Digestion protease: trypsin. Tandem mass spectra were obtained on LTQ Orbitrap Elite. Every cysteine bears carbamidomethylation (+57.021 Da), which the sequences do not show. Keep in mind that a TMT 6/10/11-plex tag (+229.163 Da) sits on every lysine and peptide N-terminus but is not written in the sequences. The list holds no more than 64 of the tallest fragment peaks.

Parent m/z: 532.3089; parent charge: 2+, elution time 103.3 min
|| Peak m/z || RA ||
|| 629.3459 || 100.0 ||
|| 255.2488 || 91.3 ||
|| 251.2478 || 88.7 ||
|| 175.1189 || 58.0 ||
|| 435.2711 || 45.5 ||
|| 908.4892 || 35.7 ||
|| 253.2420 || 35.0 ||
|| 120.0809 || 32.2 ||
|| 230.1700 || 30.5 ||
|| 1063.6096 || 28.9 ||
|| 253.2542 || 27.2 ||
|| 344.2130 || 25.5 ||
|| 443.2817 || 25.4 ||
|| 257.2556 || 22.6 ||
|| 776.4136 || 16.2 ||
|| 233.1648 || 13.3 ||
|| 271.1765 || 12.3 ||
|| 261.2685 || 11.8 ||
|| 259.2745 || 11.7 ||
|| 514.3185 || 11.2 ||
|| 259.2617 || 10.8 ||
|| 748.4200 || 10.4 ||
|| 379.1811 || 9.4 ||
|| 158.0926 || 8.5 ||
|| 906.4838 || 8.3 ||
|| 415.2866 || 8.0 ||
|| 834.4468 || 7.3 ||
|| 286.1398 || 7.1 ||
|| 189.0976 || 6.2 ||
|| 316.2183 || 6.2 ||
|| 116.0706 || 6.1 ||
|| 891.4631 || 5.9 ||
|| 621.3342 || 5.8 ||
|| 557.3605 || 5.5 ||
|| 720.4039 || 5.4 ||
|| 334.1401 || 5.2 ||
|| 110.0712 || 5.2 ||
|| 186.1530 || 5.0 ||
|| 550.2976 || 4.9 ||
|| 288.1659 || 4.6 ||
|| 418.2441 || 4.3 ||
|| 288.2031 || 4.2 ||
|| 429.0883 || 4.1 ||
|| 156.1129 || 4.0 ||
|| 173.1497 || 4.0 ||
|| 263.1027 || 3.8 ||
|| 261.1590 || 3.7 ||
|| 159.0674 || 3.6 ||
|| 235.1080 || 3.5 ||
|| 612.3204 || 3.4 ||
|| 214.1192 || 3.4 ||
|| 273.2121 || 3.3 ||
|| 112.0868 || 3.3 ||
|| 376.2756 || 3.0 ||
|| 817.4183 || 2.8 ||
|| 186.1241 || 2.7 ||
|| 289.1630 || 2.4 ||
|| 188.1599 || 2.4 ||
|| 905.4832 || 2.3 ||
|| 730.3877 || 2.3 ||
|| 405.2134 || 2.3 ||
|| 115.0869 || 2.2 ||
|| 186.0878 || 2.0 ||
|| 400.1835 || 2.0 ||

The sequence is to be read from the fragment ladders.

Charge 2+ and m/z 532.3089 put the neutral mass of the precursor at 1062.603 Da.

y-ion series, C-terminus onward, starting at 19.018 (water plus a proton):
y1 175.1189: +156.1011 = R
y2 288.2031: +113.0842 = L/I
y3 435.2711: +147.0680 = F
y4 550.2976: +115.0265 = D
y5 621.3342: +71.0366 = A
y6 720.4039: +99.0697 = V
Spacing between the final y ion and MH+: 343.21 = N with the terminal +229.16

b series, N-terminal residue first, counted from a proton (1.007):
b1 344.2130: +343.2057 = N with the terminal +229.16
b2 443.2817: +99.0687 = V
b3 514.3185: +71.0368 = A
b4 629.3459: +115.0274 = D
b5 776.4136: +147.0677 = F
Step from the last b ion to MH+ less water: 269.19 = a gap that fits L/I + R (order open)

The peptide matched here is NVADFIR; its mass is calculated as 1062.602 Da. Caveat: nothing in these steps tells L from I.

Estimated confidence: 99%
Peaks accounted for: 175.1189 -> y1; 288.2031 -> y2; 435.2711 -> y3; 550.2976 -> y4; 621.3342 -> y5; 720.4039 -> y6; 344.2130 -> b1; 443.2817 -> b2; 514.3185 -> b3; 629.3459 -> b4; 776.4136 -> b5; 158.0926 -> y1-NH3; 271.1765 -> y2-NH3; 418.2441 -> y3-NH3; 612.3204 -> b4-NH3; 316.2183 -> a1; 415.2866 -> a2; 748.4200 -> a5; 1063.6096 -> p; 233.1648 -> internal FI-CO; 235.1080 -> internal DF-CO; 261.1590 -> internal FI; 263.1027 -> internal DF; 286.1398 -> internal VAD; 334.1401 -> internal ADF; 112.0868 -> imm R-NH3; 120.0809 -> imm F; 230.1700 -> tag ion